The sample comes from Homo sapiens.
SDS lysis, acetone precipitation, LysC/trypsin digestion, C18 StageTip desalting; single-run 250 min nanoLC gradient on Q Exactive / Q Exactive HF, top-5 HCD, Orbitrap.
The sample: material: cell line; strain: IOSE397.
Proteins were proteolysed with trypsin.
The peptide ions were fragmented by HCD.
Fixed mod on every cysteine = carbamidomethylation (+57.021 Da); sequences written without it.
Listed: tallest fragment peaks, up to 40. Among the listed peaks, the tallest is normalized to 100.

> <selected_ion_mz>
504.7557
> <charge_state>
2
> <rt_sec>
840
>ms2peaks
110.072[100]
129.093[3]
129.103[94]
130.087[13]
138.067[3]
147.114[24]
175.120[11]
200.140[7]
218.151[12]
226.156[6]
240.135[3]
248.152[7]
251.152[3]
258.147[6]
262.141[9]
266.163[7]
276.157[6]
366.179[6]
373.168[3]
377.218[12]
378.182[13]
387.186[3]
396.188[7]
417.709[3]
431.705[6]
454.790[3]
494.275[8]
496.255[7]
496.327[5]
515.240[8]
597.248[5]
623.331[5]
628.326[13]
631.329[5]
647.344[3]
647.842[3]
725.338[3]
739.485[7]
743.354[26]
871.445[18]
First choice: HKDLHCAK
How sure: 0.90
Mods: only the fixed ones | Formula: C42H69N15O12S | Calculated monoisotopic mass: 1007.4971 Da | Precursor mass error: -0.2 ppm | Taxon: Homo sapiens | Measured neutral mass: 1007.497 Da | Residues whose order the peaks leave open: none
Assigned peaks:
* 110.072 = H immonium
* 129.103 = y1-H2O
* 130.087 = y1-NH3
* 147.114 = y1
* 200.140 = y2-H2O
* 218.151 = y2
* 248.152 = b2-H2O
* 251.152 = internal LH
* 266.163 = b2
* 366.179 = internal DLH
* 378.182 = y3
* 387.186 = b6-H2O^2
* 396.188 = b6^2
* 431.705 = b7^2
* 494.275 = b4
* 515.240 = y4
* 628.326 = y5
* 631.329 = b5
* 725.338 = y6-H2O
* 743.354 = y6
* 871.445 = y7